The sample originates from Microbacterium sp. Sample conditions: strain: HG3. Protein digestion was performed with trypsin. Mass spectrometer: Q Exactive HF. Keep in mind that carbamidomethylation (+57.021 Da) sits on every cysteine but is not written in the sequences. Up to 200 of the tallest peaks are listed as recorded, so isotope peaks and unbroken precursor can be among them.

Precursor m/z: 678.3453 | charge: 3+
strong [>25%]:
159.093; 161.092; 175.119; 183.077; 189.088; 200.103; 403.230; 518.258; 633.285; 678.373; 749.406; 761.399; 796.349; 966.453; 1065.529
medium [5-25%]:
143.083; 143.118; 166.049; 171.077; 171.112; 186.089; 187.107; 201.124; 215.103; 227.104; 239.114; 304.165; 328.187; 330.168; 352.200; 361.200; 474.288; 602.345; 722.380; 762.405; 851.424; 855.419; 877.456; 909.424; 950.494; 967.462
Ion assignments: 175.119 y1, 304.165 y2, 403.230 y3, 518.258 y4, 633.285 y5, 796.349 y6, 909.424 y7, 966.453 y8, 1065.529 y9, 189.088 b2, 855.419 b8, 171.077 b2-H2O, 950.494 b9-H2O, 161.092 a2, 143.118 int(GL-CO), 171.112 int(GL), 187.107 int(DV-CO), 201.124 int(SL), 215.103 int(DV), 239.114 int(HT), 330.168 int(ESL), 352.200 int(HTL), 967.462 y8 13C
Shortlist: {"TSESLVHTLVGLYDDVER": "99%"}
PTMs: none; Theoretical neutral mass: 2032.0113 Da; Error: +1.4 ppm; Intensity explained: 61%; Measured neutral mass: 2032.014 Da; Stretches of unproven order: T1-S2, E3-T8